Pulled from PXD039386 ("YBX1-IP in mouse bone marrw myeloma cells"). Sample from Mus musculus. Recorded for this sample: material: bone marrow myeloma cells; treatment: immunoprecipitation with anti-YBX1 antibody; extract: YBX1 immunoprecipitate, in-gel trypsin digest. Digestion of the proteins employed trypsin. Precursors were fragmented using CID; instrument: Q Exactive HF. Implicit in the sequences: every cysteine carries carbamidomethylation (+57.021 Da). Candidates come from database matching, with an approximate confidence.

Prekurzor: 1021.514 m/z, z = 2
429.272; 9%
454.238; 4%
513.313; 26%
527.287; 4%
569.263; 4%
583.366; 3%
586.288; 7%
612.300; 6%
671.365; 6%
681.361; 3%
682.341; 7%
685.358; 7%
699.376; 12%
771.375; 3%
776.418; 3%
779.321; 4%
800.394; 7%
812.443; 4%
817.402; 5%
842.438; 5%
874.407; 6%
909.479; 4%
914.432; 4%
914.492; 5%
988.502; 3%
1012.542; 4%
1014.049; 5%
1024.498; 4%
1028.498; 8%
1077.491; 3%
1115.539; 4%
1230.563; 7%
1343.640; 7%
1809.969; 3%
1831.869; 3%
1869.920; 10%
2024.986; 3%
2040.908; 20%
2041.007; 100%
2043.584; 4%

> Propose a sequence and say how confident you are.
TAGELNLLDSDLDGDPQIR, 99%

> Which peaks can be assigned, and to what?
{"454.238": "b5-H2O+", "513.313": "y4+", "569.263": "b6-NH3+", "586.288": "b6+", "681.361": "b7-H2O+", "682.341": "b7-NH3+", "685.358": "y6+", "699.376": "b7+", "800.394": "y7+", "812.443": "b8+", "842.438": "y15++", "909.479": "b9-H2O+", "1028.498": "y9+", "1115.539": "y10+", "1230.563": "y11+", "1343.640": "y12+", "1869.920": "y17+"}

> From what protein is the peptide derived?
Synaptojanin-2 (Synj2, Q9D2G5), residues 816 to 834.

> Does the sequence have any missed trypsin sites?
None were missed.

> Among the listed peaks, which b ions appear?
b6, b7 and b8.